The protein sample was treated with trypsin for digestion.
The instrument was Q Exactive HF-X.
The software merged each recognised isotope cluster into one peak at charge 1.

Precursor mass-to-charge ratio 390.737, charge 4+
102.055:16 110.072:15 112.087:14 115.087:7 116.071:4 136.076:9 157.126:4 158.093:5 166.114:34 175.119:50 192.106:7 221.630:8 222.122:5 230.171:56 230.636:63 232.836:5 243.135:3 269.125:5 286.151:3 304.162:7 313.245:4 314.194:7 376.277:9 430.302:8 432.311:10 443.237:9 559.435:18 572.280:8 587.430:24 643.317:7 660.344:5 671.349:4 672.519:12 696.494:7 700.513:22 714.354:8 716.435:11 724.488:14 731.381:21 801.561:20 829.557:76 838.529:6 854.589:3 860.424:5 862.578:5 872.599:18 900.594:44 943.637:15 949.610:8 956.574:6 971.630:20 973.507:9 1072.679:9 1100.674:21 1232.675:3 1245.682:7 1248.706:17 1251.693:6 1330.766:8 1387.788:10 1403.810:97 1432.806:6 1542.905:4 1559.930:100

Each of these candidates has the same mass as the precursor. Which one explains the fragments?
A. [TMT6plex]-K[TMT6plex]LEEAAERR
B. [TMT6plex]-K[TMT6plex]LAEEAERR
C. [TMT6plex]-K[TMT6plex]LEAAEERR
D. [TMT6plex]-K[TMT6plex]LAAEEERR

Candidate C. Ion types: b and y; matched: 10 for A, 10 for B, 13 for C and 9 for D.

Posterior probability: 0.99
Peaks accounted for: y1 at 175.119 | y2 2+ at 166.114 | y3 2+ at 230.636 | y5 at 660.344 | y6 at 731.381 | y7 at 860.424 | y8 at 973.507 | b1 at 587.430 | b2 at 700.513 | b3 at 829.557 | b4 at 900.594 | b5 at 971.630 | b6 at 1100.674 | y1-NH3 at 158.093 | y2-NH3 at 314.194 | y3-NH3 at 443.237 | y3-H2O 2+ at 221.630 | y3-NH3 2+ at 222.122 | y4-NH3 at 572.280 | y4-H2O 2+ at 286.151 | y5-NH3 at 643.317 | y6-NH3 at 714.354 | a1 at 559.435 | a2 at 672.519 | a3 at 801.561 | a4 at 872.599 | a5 at 943.637 | a6 at 1072.679 | precursor at 1559.930 | int. LE at 243.135 | Imm-E at 102.055 | Imm-R-NH3 at 112.087 | tag ion at 230.171